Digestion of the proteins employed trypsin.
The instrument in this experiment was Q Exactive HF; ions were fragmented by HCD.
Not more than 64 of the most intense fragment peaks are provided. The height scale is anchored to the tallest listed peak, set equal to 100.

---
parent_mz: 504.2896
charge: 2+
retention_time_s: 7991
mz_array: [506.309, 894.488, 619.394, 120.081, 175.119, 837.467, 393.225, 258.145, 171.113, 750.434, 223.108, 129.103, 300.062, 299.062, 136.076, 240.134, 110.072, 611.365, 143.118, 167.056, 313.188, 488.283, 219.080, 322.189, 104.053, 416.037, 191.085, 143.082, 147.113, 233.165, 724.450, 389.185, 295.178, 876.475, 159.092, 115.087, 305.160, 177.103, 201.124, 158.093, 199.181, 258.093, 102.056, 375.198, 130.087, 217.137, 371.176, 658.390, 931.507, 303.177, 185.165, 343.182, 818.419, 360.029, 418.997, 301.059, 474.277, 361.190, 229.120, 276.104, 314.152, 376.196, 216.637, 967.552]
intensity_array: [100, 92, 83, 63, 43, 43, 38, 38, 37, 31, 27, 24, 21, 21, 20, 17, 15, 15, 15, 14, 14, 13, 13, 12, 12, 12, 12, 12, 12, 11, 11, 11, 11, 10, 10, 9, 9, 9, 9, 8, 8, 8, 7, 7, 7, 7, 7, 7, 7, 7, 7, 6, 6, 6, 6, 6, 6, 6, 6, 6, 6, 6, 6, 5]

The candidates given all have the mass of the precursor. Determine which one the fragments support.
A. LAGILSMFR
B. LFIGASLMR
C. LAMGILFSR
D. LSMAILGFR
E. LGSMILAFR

Answer: E (LGSMILAFR).

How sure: 99%
Fragment assignments: 104.053 immonium M, 120.081 immonium F, 143.118 a2, 158.093 y1-NH3, 171.113 b2, 175.119 y1, 191.085 int SM-CO, 219.080 int SM, 240.134 b3-H2O, 258.093 int GSM-H2O, 258.145 b3, 276.104 int GSM, 305.160 y2-NH3, 322.189 y2, 361.190 a4, 371.176 b4-H2O, 376.196 y3-NH3, 389.185 b4, 393.225 y3, 506.309 y4, 619.394 y5, 750.434 y6, 837.467 y7, 876.475 y8-H2O, 894.488 y8